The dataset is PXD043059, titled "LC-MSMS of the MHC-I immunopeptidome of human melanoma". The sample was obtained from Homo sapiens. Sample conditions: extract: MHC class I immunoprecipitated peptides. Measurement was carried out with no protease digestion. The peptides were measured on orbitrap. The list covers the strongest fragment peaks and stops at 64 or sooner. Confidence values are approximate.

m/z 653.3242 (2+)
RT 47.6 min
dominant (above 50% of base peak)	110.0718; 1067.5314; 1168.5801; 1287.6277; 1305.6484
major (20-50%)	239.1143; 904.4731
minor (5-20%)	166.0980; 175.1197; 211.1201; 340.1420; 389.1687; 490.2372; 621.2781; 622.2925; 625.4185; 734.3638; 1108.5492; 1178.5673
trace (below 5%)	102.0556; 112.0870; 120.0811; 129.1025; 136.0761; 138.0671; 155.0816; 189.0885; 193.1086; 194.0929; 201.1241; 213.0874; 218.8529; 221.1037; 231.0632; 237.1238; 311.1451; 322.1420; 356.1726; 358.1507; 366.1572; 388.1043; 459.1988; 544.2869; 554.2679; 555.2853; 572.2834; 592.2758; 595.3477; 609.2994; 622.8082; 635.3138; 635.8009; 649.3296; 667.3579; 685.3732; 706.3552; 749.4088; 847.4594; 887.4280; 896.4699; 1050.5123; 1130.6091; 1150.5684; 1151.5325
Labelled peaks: 175.1197 (y1) | 490.2372 (y5) | 621.2781 (y6) | 311.1451 (y6++) | 734.3638 (y7) | 904.4731 (y9) | 1067.5314 (y10) | 1168.5801 (y11) | 239.1143 (b2) | 459.1988 (b4) | 572.2834 (b5) | 685.3732 (b6) | 1050.5123 (y10-NH3) | 1150.5684 (y11-H2O) | 221.1037 (b2-H2O) | 554.2679 (b5-H2O) | 667.3579 (b6-H2O) | 211.1201 (a2) | 544.2869 (a5) | 322.1420 (internal TYG) | 110.0718 (imm H) | 112.0870 (imm R-NH3) | 136.0761 (imm Y)
Sequence: HTYGLIMGGSNR 0.99
Modifications: none | Chemical formula: C55H88N18O17S | Precursor error: +3.3 ppm | Matched intensity: 55% | Bond coverage: 8 of 11 | Protein match: ATP-dependent RNA helicase DDX18 (DDX18, Q9NVP1) | Location: 280-291 | Organism: Homo sapiens | Stretches of unproven order: G8-N11